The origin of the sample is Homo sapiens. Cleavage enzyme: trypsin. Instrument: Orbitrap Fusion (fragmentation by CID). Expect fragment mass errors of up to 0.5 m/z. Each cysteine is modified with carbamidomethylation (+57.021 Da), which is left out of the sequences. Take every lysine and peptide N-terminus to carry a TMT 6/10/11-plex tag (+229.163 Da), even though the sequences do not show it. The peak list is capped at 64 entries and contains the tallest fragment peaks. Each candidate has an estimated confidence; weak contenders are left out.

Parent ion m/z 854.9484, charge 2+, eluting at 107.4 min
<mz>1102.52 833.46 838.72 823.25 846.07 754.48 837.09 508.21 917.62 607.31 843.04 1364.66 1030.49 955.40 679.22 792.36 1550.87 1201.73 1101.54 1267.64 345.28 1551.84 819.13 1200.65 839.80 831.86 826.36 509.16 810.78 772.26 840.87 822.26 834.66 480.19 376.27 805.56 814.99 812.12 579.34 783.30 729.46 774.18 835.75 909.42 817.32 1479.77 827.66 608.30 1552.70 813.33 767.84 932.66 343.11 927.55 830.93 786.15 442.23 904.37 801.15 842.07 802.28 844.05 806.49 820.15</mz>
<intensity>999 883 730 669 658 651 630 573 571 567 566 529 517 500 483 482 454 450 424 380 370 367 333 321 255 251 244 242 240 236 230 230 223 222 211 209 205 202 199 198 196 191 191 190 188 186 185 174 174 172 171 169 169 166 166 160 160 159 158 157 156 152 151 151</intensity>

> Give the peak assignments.
  509.16 y4
  608.30 y5 +V
  679.22 y6 +A
  792.36 y7 +L
  955.40 y8 +Y
  1102.52 y9 +F
  1201.73 y10 +V
  1364.66 y11 +Y
  345.28 b1 +D
  508.21 b2 +Y
  607.31 b3 +V
  754.48 b4 +F
  1030.49 b6 +YL
  1101.54 b7 +A
  1200.65 b8 +V
  480.19 a2
  579.34 a3
  846.07 p-H2O²⁺

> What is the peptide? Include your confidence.
- DYVFYLAVGNYR - 99%

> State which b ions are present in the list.
b1, b2, b3, b4, b6, b7 and b8.

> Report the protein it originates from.
Mitochondrial fission 1 protein (FIS1, Q9Y3D6), residues 72 to 83.

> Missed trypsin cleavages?
Missed cleavages: none.